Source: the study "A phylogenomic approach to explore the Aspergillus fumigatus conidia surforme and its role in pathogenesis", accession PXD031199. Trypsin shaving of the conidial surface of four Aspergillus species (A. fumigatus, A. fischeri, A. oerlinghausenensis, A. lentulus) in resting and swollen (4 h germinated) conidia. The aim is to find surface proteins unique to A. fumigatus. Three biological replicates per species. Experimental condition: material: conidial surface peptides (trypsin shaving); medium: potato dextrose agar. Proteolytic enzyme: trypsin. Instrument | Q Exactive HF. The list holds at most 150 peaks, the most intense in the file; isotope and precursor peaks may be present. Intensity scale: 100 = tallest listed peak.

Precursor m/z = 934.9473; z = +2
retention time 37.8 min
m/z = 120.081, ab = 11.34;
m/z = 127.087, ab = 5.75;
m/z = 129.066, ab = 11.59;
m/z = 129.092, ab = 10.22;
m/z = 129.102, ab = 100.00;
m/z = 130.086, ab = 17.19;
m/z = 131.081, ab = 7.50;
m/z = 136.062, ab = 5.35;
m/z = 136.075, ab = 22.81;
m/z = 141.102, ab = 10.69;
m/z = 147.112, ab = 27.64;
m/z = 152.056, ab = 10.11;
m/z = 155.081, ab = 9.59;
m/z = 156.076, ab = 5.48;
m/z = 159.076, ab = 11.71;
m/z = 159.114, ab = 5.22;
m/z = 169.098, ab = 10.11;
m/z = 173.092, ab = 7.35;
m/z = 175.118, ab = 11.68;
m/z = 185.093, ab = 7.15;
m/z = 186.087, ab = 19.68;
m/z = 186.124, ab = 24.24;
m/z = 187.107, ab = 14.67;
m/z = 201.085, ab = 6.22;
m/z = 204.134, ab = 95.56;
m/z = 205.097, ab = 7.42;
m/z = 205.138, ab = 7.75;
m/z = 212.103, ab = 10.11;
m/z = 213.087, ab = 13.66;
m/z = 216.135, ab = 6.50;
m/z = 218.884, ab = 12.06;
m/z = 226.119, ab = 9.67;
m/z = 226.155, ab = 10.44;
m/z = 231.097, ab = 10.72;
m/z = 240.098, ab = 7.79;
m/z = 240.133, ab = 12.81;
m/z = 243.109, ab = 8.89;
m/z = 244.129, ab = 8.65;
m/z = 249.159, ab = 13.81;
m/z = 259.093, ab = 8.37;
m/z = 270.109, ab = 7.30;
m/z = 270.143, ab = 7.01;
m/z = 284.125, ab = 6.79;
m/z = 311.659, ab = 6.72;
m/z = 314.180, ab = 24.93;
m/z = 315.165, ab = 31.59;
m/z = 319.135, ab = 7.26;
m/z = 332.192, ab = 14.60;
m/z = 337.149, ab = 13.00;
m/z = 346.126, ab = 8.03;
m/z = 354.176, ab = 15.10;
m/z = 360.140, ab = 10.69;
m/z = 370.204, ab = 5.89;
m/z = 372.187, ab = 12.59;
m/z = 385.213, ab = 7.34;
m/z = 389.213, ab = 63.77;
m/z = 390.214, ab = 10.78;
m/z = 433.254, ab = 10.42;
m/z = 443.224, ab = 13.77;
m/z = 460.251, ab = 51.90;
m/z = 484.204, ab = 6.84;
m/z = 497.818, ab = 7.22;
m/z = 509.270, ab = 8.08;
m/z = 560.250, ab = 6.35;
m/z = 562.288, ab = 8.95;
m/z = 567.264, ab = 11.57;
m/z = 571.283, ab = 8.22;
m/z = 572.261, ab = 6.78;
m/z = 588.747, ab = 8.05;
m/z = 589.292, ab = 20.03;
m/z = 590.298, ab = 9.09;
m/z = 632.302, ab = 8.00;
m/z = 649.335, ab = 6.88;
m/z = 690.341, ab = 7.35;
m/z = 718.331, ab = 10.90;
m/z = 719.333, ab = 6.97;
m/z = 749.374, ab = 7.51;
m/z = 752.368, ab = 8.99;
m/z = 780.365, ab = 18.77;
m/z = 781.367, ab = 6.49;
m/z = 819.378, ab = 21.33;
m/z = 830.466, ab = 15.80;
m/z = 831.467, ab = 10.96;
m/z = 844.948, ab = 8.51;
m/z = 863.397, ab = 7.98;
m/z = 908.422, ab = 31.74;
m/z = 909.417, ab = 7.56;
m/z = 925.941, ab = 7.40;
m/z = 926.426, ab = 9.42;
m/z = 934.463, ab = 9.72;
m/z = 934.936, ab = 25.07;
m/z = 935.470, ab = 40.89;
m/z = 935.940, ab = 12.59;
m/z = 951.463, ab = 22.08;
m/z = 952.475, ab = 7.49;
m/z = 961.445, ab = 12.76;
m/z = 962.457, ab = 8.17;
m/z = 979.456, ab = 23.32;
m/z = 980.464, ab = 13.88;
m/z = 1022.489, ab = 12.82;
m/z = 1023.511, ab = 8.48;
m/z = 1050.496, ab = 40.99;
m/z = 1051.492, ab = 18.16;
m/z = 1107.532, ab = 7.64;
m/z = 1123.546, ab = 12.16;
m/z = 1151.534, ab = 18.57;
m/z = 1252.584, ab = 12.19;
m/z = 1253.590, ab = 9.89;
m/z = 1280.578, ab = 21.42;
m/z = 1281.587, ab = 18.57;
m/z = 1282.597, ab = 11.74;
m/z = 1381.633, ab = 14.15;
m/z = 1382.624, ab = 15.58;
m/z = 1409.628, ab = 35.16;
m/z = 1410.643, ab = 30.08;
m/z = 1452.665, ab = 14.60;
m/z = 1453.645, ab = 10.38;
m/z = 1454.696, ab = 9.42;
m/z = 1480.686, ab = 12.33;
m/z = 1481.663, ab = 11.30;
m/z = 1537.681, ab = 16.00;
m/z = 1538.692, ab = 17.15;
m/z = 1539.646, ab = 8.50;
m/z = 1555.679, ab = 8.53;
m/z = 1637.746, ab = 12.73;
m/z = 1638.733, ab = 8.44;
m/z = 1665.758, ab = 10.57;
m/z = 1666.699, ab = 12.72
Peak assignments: 147.112 y1, 204.134 y2, 332.192 y3, 389.213 y4, 460.251 y5, 589.292 y6, 718.331 y7, 819.378 y8, 961.445 y10, 433.254 b3, 562.288 b4, 649.335 b5, 780.365 b6, 908.422 b7, 979.456 b8, 1050.496 b9, 1151.534 b10, 1280.578 b11, 1409.628 b12, 1480.686 b13, 1537.681 b14, 1665.758 b15, 129.102 y1-H2O, 130.086 y1-NH3, 186.124 y2-H2O, 187.107 y2-NH3, 314.180 y3-H2O, 315.165 y3-NH3, 372.187 y4-NH3, 443.224 y5-NH3, 571.283 y6-H2O, 572.261 y6-NH3, 632.302 b5-NH3, 567.264 b10-H2O^2, 249.159 a2, 752.368 a6, 951.463 a8, 1123.546 a10, 1252.584 a11, 1381.633 a12, 1452.665 a13, 1637.746 a15, 925.941 precursor-H2O^2, 926.426 precursor-NH3^2, 934.936 precursor^2, 129.066 int(AG), 155.081 int(AT-H2O), 173.092 int(AT), 186.087 int(GQ), 201.085 int(EA), 213.087 int(TE-H2O), 226.119 int(AAT-H2O), 231.097 int(TE), 243.109 int(GQG), 244.129 int(AAT), 259.093 int(EE), 360.140 int(TEE), 136.075 imm. Y, 205.138 y2 M+1, 390.214 y4 M+1, 590.298 y6 M+1, 719.333 y7 M+1, 781.367 b6 M+1, 980.464 b8 M+1, 1051.492 b9 M+1, 1253.590 a11 M+1, 1281.587 b11 M+1, 1282.597 b11 M+2, 1410.643 b12 M+1, 1538.692 b14 M+1
Top candidate: YIRESMQAATEEAGQGK (0.99)
Monoisotopic mass: 1867.8734 Da
Precursor mass error: +3.5 ppm
Intensity explained: 70%
Measured neutral mass: 1867.880 Da
Order not fixed by the main ion series: Y1-R3